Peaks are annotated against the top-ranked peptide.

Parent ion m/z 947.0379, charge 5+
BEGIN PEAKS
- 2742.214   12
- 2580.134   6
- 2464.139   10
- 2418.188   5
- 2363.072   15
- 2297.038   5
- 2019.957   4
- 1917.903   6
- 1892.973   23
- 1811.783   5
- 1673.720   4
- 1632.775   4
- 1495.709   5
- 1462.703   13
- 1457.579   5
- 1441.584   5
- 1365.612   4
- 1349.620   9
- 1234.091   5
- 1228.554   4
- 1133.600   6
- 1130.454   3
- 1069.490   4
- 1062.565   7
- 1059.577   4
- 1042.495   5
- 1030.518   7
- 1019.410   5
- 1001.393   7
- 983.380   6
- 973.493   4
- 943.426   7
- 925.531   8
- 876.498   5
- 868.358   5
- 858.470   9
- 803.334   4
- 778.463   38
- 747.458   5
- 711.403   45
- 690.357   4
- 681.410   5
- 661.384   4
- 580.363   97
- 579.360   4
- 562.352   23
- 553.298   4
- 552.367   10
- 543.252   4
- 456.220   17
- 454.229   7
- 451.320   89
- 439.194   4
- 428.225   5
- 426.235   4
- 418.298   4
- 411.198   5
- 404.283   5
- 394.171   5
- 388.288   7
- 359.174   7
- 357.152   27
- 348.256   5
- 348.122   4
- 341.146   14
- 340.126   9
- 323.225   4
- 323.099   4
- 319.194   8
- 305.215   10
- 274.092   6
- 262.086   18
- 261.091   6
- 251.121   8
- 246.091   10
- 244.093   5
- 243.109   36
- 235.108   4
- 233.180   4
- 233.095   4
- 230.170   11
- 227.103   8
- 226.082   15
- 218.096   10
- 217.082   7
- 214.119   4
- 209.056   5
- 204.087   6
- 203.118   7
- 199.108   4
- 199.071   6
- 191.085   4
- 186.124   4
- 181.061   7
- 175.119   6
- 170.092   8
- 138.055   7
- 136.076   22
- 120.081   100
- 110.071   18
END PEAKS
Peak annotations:
  120.081 imm(F)
  580.363 y2
  451.320 y1
  711.403 y3
  243.109 b2
  357.152 b3
  562.352 y2-H2O
  136.076 imm(Y)
  110.071 imm(H)
  456.220 b4
  226.082 b2-NH3
  341.146 int. PEN
  305.215 tag ion
  858.470 y4
  340.126 b3-NH3
  227.103 int. PE
  1030.518 y6
  217.082 int. ES
  454.229 int. PENI
  1001.393 b9-H2O
  261.091 int. ME
  199.071 int. ES-H2O
  1042.495 y15-NH3++
  1019.410 b9
  428.225 a4
  244.093 int. EN
  233.095 int. ME-CO
  439.194 b4-NH3
  348.122 int. SME
  186.124 int. NV-CO
  803.334 b7
  543.252 b5
  973.493 y5
  214.119 int. NV
  690.357 int. PENIVH
  199.108 int. TP
  553.298 int. PENIV
Peptide call: NQNVSMESEIYDTPENIVHGSGTQLFDHVADC[Carbamidomethyl]LGDFMEK[TMTpro]
Posterior probability: 0.90
Modified residues: carbamidomethylation on C32 and a TMTpro tag on K39; Molecular formula: C196[13C]7H309N51[15N]2O71S3; Calculated mass: 4730.1536 Da; Error: -0.1 ppm; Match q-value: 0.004; Source protein: Hexokinase-1 (Hk1, P05708); Taxon: Rattus norvegicus; Order taken from the database: N1-Q2, M6-E7, S8-E9, I10-L33

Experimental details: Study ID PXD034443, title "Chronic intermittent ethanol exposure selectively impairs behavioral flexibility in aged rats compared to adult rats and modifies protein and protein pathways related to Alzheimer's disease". The analysed material came from Rattus norvegicus. Sample details: material: hippocampus; time: young adult (8 weeks old at start); tmt mix: ethanol gavage and water gavage rats; fraction: 18. Proteins were digested with trypsin. Mass spectrometer: Q Exactive HF.